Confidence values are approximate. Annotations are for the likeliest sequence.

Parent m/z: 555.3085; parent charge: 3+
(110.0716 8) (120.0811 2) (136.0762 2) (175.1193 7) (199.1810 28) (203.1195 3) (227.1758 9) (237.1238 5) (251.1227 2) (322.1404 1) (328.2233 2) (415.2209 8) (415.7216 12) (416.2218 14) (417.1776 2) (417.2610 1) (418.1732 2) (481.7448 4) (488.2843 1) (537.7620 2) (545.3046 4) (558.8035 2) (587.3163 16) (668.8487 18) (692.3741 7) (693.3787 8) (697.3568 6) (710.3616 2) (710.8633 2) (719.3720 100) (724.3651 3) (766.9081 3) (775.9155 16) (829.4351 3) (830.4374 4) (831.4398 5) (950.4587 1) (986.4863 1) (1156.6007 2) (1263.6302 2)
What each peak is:
- 175.12: y1 +R
- 488.28: y4 +AIE
- 558.80: y9(2+)
- 587.32: y10(2+) +G
- 668.85: y11(2+) +Y
- 719.37: y12(2+) +T
- 775.92: y13(2+) +I
- 227.18: b2 +II
- 328.22: b3 +T
- 986.49: y8-NH3
- 1156.60: y10-NH3
- 710.36: y12-H2O(2+)
- 710.86: y12-NH3(2+)
- 766.91: y13-H2O(2+)
- 199.18: a2
- 322.14: internal-TYG
- 136.08: Imm-Y
Possible sequences:
#1 IITYGLTREEAIER (prob. 99%)
Formula: C73H122N20O24
Monoisotopic mass: 1662.8941 Da
Error: +5.8 ppm
Share of listed intensity explained: 66%
Bond coverage: 7 of 13
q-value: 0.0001
Source protein: Pyruvate carboxylase subunit A (pycA, Q6M0D0)
Organism: Methanococcus maripaludis
Residues the ladder does not order: L6-E10, A11-E13

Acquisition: The study covers Nitratidesulfovibrio vulgaris str. Hildenborough and Methanococcus maripaludis S2. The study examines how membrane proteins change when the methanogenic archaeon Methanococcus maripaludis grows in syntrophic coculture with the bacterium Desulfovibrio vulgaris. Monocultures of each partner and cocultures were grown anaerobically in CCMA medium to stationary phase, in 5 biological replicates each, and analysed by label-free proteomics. Sample conditions: treatment: monoculture; material: whole cells; medium: CCMA medium, anaerobic, 37 °C; time: stationary phase. Proteolysis: trypsin. The measurements used Orbitrap Exploris 480 as the mass spectrometer and HCD for fragmentation.